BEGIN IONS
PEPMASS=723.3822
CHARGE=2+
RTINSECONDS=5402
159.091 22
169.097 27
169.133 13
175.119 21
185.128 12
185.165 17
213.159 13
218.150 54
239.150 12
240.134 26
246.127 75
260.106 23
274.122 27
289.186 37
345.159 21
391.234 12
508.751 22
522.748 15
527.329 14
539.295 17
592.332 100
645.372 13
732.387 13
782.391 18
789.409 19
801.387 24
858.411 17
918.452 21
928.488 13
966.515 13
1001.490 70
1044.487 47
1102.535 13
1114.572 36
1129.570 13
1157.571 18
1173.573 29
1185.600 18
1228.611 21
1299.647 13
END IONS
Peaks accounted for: y2 +AK = 218.150 | y3 +A = 289.186 | y6 +GWL = 645.372 | y9 +PAD = 928.488 | y11^2+ +VR = 592.332 | b7 = 801.387 | b8 +G = 858.411 | b9 +W = 1044.487 | b9^2+ = 522.748 | b10 +L = 1157.571 | b11 +A = 1228.611 | b12 +A = 1299.647 | a10 = 1129.570 | Imm-W = 159.091
Sequence: FDVRPADGWLAAK
Est. probability: 99%
Other contenders: -
Modified residues: none
Share of listed intensity explained: 40%
Taxon: Ruegeria pomeroyi
Measured neutral mass: 1444.750 Da
Residues whose order the peaks leave open: F1-D2, V3-R4, P5-D7
Likely co-fragmented peptide: C(+57.02)IATPDMMPVVGR [z=2] - y1 = 175.119 | b2 = 274.122 | b3 = 345.159 | y5 = 527.329 | y7 = 789.409 | y9 = 1001.490 | y10 = 1102.535 | y11 = 1173.573

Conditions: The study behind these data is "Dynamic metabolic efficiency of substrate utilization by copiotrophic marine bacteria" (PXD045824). Species in the dataset: Alteromonas macleodii and Ruegeria pomeroyi DSS-3. Digested with trypsin. The experiment used Orbitrap Fusion as its mass spectrometer.